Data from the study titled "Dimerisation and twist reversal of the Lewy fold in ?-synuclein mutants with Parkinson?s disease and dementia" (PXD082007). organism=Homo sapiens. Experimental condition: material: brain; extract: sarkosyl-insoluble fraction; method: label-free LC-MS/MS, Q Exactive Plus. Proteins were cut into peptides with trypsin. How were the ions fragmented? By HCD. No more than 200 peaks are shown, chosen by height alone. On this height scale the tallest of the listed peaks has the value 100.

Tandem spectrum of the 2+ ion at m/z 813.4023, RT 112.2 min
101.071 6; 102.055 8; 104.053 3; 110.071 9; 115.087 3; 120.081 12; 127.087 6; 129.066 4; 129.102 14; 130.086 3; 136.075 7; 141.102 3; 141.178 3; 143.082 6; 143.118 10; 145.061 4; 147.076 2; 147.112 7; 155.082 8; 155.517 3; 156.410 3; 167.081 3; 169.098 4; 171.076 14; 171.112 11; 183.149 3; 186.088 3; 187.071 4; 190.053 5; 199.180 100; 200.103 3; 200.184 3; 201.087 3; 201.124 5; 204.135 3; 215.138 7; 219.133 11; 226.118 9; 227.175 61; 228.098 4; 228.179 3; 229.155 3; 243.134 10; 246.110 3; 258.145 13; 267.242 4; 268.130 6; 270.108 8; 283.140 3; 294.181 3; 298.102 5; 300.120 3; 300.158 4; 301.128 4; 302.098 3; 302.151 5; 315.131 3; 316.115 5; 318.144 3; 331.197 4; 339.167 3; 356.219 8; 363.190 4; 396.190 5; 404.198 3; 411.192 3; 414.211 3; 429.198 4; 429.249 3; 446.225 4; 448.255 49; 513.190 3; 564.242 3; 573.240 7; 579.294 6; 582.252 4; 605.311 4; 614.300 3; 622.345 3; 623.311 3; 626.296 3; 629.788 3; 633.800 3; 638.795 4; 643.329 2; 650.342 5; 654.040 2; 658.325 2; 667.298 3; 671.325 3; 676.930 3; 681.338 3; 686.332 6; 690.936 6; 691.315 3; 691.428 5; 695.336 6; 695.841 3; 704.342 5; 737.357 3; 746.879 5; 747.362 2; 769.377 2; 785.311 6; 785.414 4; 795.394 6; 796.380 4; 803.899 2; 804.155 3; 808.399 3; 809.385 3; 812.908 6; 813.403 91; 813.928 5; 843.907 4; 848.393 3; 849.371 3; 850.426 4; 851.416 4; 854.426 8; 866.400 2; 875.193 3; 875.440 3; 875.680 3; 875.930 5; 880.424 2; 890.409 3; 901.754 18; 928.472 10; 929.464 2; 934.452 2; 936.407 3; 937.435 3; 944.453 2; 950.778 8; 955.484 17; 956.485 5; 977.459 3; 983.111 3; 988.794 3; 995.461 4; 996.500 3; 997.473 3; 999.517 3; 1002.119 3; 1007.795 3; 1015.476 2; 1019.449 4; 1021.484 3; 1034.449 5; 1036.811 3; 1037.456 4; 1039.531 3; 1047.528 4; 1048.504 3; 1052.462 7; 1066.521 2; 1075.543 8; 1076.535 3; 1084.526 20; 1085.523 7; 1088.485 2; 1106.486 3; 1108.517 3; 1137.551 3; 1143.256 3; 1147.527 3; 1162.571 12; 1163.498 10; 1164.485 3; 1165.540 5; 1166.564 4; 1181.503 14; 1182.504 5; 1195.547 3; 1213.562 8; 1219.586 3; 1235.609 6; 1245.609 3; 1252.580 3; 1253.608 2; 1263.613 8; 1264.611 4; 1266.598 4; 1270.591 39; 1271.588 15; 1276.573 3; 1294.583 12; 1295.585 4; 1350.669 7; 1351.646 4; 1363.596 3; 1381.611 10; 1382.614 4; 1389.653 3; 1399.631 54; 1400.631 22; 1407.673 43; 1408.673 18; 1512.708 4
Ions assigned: 219.133 is y2, 363.190 is y4, 854.426 is y8, 955.484 is y9, 1084.526 is y10, 1213.562 is y11, 1270.591 is y12, 1399.631 is y13, 1512.708 is y14, 227.175 is b2, 356.219 is b3, 671.325 is b6, 928.472 is b8, 1075.543 is b9, 1162.571 is b10, 1263.613 is b11, 1350.669 is b12, 1407.673 is b13, 704.342 is b13²⁺, 201.124 is y2-H2O, 258.145 is y3-H2O, 446.225 is y5-H2O, 1066.521 is y10-H2O, 1195.547 is y11-H2O, 1252.580 is y12-H2O, 1381.611 is y13-H2O, 691.315 is y13-H2O²⁺, 1245.609 is b11-H2O, 623.311 is b11-H2O²⁺, 1389.653 is b13-H2O, 695.336 is b13-H2O²⁺, 199.180 is a2, 643.329 is a6, 813.403 is prec²⁺, 143.118 is int. GL-CO, 145.061 is int. SG, 171.112 is int. GL, 187.071 is int. EG, 215.138 is int. LE-CO, 228.098 is int. TSG-H2O, 243.134 is int. LE, 246.110 is int. TSG, 298.102 is int. EGE-H2O, 300.158 is int. LEG, 316.115 is int. EGE, 429.198 is int. LEGE, 102.055 is Imm-E, 120.081 is Imm-F, 200.184 is a2+i, 228.179 is b2+i, 695.841 is b13-H2O²⁺+i, 956.485 is y9+i, 1085.523 is y10+i, 1264.611 is b11+i, 1271.588 is y12+i, 1382.614 is y13-H2O+i, 1400.631 is y13+i, 1408.673 is b13+i
Best hit: LLEGEETRFSTSGLS 99%
Molecular formula: C69H112N18O27
Share of listed intensity explained: 54%
Bond coverage: 13 of 14
Source protein: Alpha-internexin (INA, Q16352)
Peptide ends: one end was not made by the enzyme
Residues whose order the peaks leave open: L14-S15